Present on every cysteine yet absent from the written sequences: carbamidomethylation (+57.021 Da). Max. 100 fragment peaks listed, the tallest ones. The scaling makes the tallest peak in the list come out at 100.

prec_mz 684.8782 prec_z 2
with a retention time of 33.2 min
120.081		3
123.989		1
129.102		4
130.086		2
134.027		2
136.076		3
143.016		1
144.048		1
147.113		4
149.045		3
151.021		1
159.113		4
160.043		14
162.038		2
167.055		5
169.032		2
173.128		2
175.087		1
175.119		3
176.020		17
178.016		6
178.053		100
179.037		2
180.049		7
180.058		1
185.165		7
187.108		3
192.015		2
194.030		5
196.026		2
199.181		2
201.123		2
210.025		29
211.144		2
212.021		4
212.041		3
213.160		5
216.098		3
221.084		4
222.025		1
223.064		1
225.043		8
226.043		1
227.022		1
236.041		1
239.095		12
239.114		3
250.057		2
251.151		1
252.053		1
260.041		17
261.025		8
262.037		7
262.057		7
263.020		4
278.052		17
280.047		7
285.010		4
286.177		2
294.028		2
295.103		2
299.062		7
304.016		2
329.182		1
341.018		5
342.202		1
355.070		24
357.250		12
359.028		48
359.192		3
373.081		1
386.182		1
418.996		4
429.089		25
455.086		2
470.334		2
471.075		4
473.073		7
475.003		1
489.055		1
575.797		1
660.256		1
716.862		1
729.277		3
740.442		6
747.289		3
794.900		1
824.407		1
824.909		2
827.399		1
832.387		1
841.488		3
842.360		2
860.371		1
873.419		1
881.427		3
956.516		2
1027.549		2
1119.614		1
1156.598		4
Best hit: IVEADTPGIQIGR (confidence 65%) / another sequence or form (confidence 35%)
Fragment ions: 185.165 -> a(2); 740.442 -> y(7); 213.160 -> b(2); 1156.598 -> y(11); 175.119 -> y(1); 841.488 -> y(8); 1027.549 -> y(10); 956.516 -> y(9); 342.202 -> b(3); 1119.614 -> b(11)-18

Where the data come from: Organism: Homo sapiens. Experimental condition: material: oocyte (single cell); time: metaphase II; treatment: in vitro maturation. Proteolysis: trypsin. Note that the data were acquired on Q Exactive HF with HCD fragmentation.